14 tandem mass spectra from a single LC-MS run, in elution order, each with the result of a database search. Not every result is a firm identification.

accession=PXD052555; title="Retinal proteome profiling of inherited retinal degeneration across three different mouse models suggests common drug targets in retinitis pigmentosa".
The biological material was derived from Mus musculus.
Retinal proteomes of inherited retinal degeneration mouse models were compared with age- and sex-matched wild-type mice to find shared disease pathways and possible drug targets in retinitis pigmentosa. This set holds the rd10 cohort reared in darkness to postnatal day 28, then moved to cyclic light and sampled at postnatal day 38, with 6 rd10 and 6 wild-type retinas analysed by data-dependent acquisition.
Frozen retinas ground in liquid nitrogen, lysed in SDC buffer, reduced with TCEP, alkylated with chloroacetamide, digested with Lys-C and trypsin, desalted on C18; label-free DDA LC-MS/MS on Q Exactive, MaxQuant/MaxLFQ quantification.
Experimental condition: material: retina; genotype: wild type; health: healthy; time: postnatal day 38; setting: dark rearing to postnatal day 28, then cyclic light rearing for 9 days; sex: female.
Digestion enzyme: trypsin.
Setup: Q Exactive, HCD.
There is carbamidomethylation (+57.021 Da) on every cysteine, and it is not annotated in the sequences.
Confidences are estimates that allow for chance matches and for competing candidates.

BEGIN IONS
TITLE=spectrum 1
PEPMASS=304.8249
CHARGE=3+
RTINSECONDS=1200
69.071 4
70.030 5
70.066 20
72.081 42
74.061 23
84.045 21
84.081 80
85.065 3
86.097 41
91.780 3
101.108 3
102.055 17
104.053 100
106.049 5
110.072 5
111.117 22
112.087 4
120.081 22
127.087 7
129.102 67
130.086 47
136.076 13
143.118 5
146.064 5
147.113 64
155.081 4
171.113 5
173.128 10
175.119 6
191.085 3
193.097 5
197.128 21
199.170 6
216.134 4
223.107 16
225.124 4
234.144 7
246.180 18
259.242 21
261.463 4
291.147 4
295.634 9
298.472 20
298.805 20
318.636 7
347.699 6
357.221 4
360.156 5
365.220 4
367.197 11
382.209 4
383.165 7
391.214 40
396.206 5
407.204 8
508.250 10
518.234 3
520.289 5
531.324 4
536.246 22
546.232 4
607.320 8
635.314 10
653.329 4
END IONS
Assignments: imm. V = 72.08, y1++ = 74.06, imm. E-H2O = 84.05, imm. K-NH3 = 84.08, imm. K = 101.11, imm. E = 102.06, imm. M = 104.05, imm. R-NH3 = 112.09, y1-H2O+ = 129.10, y1-NH3+ = 130.09, imm. Y = 136.08, y1+ = 147.11, a2+ = 191.09, y2+ = 246.18, y5++ = 347.70, y6-H2O++ = 382.21, y6++ = 391.21, internal-SYR = 407.20, y4+ = 531.32, internal-SYRE = 536.25
Assignment: MSYREVK
Match probability: 99%
Other possibilities: nothing close
Backbone bonds with an ion: 5 of 6 | Protein match: Excitatory amino acid transporter 1 (Slc1a3, P56564) | Organism: Mus musculus | Order not shown by the fragments: R4-E5

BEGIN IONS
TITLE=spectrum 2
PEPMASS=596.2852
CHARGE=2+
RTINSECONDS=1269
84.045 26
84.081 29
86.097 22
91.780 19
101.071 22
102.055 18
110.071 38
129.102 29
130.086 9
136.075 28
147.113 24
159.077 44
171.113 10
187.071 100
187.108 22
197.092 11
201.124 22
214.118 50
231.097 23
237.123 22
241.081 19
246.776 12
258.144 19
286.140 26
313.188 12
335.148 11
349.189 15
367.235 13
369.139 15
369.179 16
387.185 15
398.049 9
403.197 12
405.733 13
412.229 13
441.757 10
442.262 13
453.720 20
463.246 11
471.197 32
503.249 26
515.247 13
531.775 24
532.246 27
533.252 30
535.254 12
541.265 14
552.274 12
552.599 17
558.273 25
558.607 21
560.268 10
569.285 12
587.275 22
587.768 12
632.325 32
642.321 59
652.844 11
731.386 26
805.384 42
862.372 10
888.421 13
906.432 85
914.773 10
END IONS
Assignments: imm. E-H2O = 84.05, imm. K-NH3 = 84.08, imm. Q = 101.07, imm. E = 102.06, y1-H2O+ = 129.10, y1-NH3+ = 130.09, y1+ = 147.11, b2+ = 171.11, b3+ = 258.14, y3+ = 349.19, b4-H2O+ = 369.18, b4+ = 387.19, y7++ = 403.20, b5+ = 515.25, parent-H2O++ = 587.28, parent-NH3++ = 587.77, y7+ = 805.38
Assignment: VASEQEQAAMK
Match probability: 90%
Other possibilities: nothing close
Backbone bonds with an ion: 6 of 10 | Protein match: Ninein (Nin, Q61043) | Organism: Mus musculus | Order not shown by the fragments: V1-A2, E6-A8, A9-M10

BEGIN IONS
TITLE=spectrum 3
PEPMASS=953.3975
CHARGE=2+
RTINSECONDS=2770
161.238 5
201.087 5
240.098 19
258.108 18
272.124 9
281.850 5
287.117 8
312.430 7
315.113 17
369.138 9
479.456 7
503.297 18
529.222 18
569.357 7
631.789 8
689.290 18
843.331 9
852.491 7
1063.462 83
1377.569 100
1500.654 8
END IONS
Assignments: internal-AE = 201.09, internal-EQ-H2O = 240.10, internal-EQ = 258.11, b3+ = 272.12, internal-PGC = 315.11, y4+ = 503.30, b5+ = 529.22, y12++ = 689.29, b8+ = 843.33, y9+ = 1063.46, y12+ = 1377.57
Assignment: AAEQEPGCPGMCDVQTR
Match probability: 90%
Other possibilities: nothing close
Backbone bonds with an ion: 4 of 16 | Protein match: Cyclic nucleotide gated channel beta 1 (Cngb1, Q91WA8) | Organism: Mus musculus | Order not shown by the fragments: A1-E3, Q4-E5, P6-C8, P9-D13, V14-R17

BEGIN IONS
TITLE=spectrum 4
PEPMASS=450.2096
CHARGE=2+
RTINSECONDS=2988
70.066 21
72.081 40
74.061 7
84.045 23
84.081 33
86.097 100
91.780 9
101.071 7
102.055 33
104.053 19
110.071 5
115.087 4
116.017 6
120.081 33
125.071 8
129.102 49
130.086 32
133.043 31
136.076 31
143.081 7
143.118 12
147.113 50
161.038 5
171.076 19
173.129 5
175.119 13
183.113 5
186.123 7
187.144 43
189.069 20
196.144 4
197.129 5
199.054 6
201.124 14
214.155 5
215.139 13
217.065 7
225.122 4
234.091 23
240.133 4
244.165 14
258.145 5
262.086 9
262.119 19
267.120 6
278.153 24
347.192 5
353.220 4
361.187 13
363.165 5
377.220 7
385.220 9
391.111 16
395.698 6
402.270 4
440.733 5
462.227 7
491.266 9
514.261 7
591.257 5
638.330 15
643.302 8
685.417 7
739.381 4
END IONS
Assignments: imm. V = 72.08, imm. T = 74.06, imm. K-NH3 = 84.08, imm. M = 104.05, imm. F = 120.08, y1-H2O+ = 129.10, y1-NH3+ = 130.09, a1+ = 133.04, y1+ = 147.11, a2+ = 234.09, b2+ = 262.09, y2+ = 278.15, y6-H2O++ = 361.19, internal-TFN = 363.17, y3+ = 377.22, y4+ = 491.27, y5+ = 638.33, y6+ = 739.38
Assignment: CTFNVMK
Match probability: 99%
Other possibilities: nothing close
Backbone bonds with an ion: 6 of 6 | Protein match: Rod cGMP-specific 3',5'-cyclic phosphodiesterase subunit alpha (Pde6a, P27664) | Organism: Mus musculus | Order not shown by the fragments: none

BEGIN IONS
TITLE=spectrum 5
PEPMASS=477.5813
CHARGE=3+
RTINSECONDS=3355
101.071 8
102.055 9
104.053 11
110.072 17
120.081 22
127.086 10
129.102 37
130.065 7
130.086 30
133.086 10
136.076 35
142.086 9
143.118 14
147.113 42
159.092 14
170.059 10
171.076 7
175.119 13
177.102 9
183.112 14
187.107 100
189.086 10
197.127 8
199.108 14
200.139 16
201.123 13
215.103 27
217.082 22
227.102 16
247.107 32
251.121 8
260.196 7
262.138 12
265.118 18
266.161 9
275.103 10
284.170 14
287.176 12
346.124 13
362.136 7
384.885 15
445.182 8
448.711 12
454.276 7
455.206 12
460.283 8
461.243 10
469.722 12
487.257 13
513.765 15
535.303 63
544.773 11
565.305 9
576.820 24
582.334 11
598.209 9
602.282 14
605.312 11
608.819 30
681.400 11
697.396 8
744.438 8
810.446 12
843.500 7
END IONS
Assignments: imm. E = 102.06, imm. M = 104.05, y1-H2O+ = 129.10, y1-NH3+ = 130.09, y1+ = 147.11, a2+ = 187.11, b2+ = 215.10, y2+ = 262.14, b3+ = 362.14, y9++ = 535.30, y10-CH4SO++ = 576.82, y10++ = 608.82, y6+ = 744.44, y7+ = 843.50
Assignment: DVM(ox)PEVNRVLDK
Match probability: 99%
Other possibilities: nothing close
Backbone bonds with an ion: 6 of 11 | Order not shown by the fragments: D1-V2, P4-E5, N7-L10

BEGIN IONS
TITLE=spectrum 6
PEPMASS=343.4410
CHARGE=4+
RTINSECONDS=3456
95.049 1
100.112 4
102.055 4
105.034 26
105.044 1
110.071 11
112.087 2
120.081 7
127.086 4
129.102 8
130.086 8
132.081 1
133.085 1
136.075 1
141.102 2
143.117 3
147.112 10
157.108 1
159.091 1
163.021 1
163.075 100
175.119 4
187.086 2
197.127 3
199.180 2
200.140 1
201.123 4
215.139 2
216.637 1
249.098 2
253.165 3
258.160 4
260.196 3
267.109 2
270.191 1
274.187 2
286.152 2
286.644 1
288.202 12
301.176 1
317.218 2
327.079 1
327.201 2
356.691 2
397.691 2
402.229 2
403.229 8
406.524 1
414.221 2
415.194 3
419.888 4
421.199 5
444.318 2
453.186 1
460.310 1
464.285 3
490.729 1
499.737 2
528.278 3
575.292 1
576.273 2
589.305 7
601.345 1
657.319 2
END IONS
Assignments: imm. E = 102.06, imm. H = 110.07, imm. R-NH3 = 112.09, imm. F = 120.08, b2-NH3++ = 127.09, y1-H2O+ = 129.10, y1-NH3+ = 130.09, y1+ = 147.11, y5+++ = 201.12, b2-NH3+ = 253.17, y2+ = 260.20, b2+ = 270.19, y5++ = 301.18, y3+ = 317.22, y6-H2O++ = 356.69, internal-REE = 415.19, y10+++ = 419.89, y4+ = 464.29, b4+ = 528.28, y5+ = 601.35
Assignment: IREEIEHFGIK
Match probability: 99%
Other possibilities: nothing close
Backbone bonds with an ion: 8 of 10 | Protein match: Septin-4 (Septin4, P28661) | Organism: Mus musculus | Order not shown by the fragments: I5-E6

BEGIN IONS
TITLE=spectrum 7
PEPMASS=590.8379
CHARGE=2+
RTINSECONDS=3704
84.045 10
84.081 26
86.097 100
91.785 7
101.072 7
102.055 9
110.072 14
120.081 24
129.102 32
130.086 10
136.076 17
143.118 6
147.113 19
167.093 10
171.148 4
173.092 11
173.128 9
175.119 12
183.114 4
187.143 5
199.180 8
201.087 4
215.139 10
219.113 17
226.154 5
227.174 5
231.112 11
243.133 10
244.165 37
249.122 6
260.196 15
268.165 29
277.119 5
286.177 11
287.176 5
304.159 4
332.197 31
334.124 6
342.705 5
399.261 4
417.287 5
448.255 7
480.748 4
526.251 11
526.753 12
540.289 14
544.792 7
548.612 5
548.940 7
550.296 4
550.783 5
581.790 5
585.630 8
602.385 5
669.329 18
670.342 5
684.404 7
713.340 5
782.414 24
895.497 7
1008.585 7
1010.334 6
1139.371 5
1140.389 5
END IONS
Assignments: imm. E-H2O = 84.05, imm. L/I = 86.10, imm. E = 102.06, imm. H = 110.07, b2+ = 173.09, y1+ = 175.12, b3-H2O+ = 268.17, b3+ = 286.18, y2+ = 304.16, b4+ = 399.26, y7++ = 448.26, y4+ = 540.29, y5+ = 669.33, y6+ = 782.41, y7+ = 895.50, y8+ = 1008.59
Assignment: ATLLLEHVER
Match probability: 99%
Other possibilities: nothing close
Backbone bonds with an ion: 7 of 9 | Protein match: Long-chain-fatty-acid--CoA ligase 6 (Acsl6, Q91WC3) | Organism: Mus musculus | Order not shown by the fragments: A1-T2, H7-V8

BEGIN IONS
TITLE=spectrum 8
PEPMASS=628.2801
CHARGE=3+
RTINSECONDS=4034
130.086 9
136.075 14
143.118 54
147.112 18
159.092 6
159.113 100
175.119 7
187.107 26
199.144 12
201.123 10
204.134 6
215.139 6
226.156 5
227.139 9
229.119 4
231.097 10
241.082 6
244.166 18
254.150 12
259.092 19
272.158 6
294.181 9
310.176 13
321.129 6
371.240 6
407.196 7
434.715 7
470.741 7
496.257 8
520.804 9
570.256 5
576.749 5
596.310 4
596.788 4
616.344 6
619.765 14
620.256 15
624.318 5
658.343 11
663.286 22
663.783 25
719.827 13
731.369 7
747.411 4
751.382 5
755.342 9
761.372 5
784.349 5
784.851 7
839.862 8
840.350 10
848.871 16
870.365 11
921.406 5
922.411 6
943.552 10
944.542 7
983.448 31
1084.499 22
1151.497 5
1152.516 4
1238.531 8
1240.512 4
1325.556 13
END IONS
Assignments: y1-NH3+ = 130.09, imm. Y = 136.08, y1+ = 147.11, imm. W = 159.09, a2+ = 159.11, b2+ = 187.11, internal-LS = 201.12, internal-VE = 229.12, internal-TE = 231.10, internal-EE-H2O = 241.08, internal-EE = 259.09, y2+ = 310.18, y3+ = 496.26, y9++ = 619.77, y4+ = 624.32, y10++ = 663.29, y10++ isotope = 663.78, y11++ = 719.83, y5+ = 761.37, y12++ = 784.35, y12++ isotope = 784.85, y13-H2O++ = 839.86, y13-NH3++ = 840.35, y13++ = 848.87, y6+ = 921.41, y6+ isotope = 922.41, y8+ = 1151.50, y9+ = 1238.53, y10+ = 1325.56
Assignment: SVEELSSTECHQWYK
Match probability: 99%
Other possibilities: nothing close
Backbone bonds with an ion: 12 of 14 | Protein match: Guanylyl cyclase-activating protein 1 (Guca1a, P43081) | Organism: Mus musculus | Order not shown by the fragments: S1-V2, T8-E9

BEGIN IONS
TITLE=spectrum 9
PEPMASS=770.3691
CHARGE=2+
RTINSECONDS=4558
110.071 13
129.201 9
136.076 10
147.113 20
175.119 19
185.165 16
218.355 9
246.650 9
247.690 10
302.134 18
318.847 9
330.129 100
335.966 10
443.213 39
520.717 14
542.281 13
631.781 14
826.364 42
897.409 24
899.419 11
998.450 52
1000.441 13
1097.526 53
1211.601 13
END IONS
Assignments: y1+ = 175.12, a3+ = 302.13, b3+ = 330.13, b4+ = 443.21, b5+ = 542.28, y7+ = 826.36, y8+ = 897.41, y9+ = 998.45, y10+ = 1097.53
Assignment: DDVIVTASNFSSER
Match probability: 90%
Other possibilities: nothing close
Backbone bonds with an ion: 6 of 13 | Protein match: GTP-binding protein 1 (Gtpbp1, O08582) | Organism: Mus musculus | Order not shown by the fragments: D1-V3, S8-E13

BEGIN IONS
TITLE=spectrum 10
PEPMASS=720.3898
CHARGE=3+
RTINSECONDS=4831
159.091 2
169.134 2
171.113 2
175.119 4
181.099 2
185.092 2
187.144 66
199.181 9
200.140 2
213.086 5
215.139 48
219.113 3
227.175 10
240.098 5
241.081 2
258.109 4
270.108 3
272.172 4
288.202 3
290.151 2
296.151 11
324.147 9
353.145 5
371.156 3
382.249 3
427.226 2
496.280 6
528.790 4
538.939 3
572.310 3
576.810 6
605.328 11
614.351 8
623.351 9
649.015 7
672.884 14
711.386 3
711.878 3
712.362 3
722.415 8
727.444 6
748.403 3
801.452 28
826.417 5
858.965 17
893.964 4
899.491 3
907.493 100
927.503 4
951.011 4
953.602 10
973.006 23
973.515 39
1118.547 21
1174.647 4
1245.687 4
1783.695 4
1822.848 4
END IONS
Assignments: y1+ = 175.12, internal-PD-CO = 185.09, a2+ = 187.14, internal-PD = 213.09, b2+ = 215.14, internal-PDG = 270.11, y2+ = 272.17, internal-PDGT = 371.16, y17+++ = 605.33, y11++ = 623.35, y18+++ = 649.02, y12++ = 672.88, y13++ = 722.42, y15++ = 801.45, y16++ = 858.97, y17++ = 907.49, y8-NH3+ = 927.50, y18++ = 973.01, y18++ isotope = 973.52, y11+ = 1245.69
Assignment: TIMPDGTVVTTVTTVQSRPR
Match probability: 90%
Other possibilities: nothing close
Backbone bonds with an ion: 9 of 19 | Order not shown by the fragments: T1-I2, G6-T7, T10-R18

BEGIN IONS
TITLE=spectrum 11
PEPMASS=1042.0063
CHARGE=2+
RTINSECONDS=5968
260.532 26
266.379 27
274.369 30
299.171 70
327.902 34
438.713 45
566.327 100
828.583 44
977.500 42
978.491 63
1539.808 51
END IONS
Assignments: b3+ = 299.17, y9+ = 977.50
Assignment: VQAMYIWVDGTGEGLRCK
Match probability: 60%
Other possibilities: anything else (40%)

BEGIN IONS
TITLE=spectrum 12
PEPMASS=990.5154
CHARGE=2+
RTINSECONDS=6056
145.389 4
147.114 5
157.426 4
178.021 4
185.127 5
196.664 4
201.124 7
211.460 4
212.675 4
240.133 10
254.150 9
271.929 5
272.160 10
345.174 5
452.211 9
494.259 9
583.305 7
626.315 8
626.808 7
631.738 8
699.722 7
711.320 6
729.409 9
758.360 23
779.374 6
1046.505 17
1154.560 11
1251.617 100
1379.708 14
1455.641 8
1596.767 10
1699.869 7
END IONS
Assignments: b2+ = 185.13, internal-SL = 201.12, b3-H2O+ = 254.15, b3+ = 272.16, internal-SEK = 345.17, internal-PPAID = 494.26, b6-H2O+ = 583.31, y10++ = 626.32, b7+ = 729.41, y5+ = 758.36, y9+ = 1154.56, y10+ = 1251.62, y11+ = 1379.71
Assignment: LASLSEKPPAIDWAYYR
Match probability: 90%
Other possibilities: nothing close
Backbone bonds with an ion: 6 of 16 | Protein match: ATP synthase peripheral stalk subunit d, mitochondrial (Atp5pd, Q9DCX2) | Organism: Mus musculus | Order not shown by the fragments: L1-A2, L4-E6, P9-D12, W13-R17

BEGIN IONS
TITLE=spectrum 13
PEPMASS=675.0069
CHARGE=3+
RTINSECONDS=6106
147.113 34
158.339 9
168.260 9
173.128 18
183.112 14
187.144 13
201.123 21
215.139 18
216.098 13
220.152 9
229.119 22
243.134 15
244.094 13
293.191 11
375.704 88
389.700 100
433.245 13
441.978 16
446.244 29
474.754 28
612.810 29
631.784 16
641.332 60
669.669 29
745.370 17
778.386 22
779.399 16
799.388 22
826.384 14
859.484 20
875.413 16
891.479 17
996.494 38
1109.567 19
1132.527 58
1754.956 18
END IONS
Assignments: y1+ = 147.11, y2-NH3+ = 201.12, b7++ = 389.70, b8++ = 446.24, b9++ = 474.75, b11++ = 612.81, b6+ = 641.33, b7+ = 778.39, y7+ = 799.39, b8+ = 891.48, y10+ = 1132.53
Assignment: GRQLADHLGFEFFEASAK
Match probability: 90%
Other possibilities: nothing close
Backbone bonds with an ion: 6 of 17 | Protein match: Ras-related protein Rab-3A (Rab3a, P63011) | Organism: Mus musculus | Order not shown by the fragments: G1-D6, F10-E11, F12-A17

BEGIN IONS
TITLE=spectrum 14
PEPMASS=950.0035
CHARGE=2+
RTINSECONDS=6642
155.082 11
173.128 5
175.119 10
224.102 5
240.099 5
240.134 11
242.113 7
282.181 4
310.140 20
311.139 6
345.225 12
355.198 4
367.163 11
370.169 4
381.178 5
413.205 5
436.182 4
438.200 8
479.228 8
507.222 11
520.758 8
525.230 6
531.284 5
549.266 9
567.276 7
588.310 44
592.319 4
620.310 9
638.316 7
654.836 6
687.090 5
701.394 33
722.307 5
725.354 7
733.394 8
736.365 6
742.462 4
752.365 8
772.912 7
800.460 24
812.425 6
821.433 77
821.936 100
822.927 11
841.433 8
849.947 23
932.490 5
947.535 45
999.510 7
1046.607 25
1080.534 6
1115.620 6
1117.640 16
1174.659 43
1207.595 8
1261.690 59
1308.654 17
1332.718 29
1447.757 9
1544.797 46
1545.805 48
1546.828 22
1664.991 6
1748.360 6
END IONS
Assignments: internal-GP = 155.08, a2+ = 173.13, y1+ = 175.12, internal-SGP-H2O = 224.10, b3-H2O+ = 240.13, internal-SGP = 242.11, internal-PPD = 310.14, y3+ = 345.23, b4+ = 355.20, internal-GPPD = 367.16, internal-PPDA = 381.18, internal-PPDASG = 525.23, y5+ = 531.28, b6-H2O+ = 549.27, b6+ = 567.28, y6+ = 588.31, b7-H2O+ = 620.31, b7+ = 638.32, y7+ = 701.39, b8+ = 725.35, y16++ = 772.91, y8+ = 800.46, y17-H2O++ = 812.43, y17++ = 821.43, y17++ isotope = 821.94, y18-NH3++ = 841.43, y18++ = 849.95, y9+ = 947.54, y10+ = 1046.61, y11+ = 1117.64, y12+ = 1174.66, y13+ = 1261.69, y14+ = 1332.72, y15+ = 1447.76, y16+ = 1544.80, y16+ isotope = 1545.81
Assignment: LSGPPDASGAVFVLGGEGLR
Match probability: 99%
Other possibilities: nothing close
Backbone bonds with an ion: 16 of 19 | Protein match: Chronophin (Pdxp, P60487) | Organism: Mus musculus | Order not shown by the fragments: L1-S2, G16-E17, G18-L19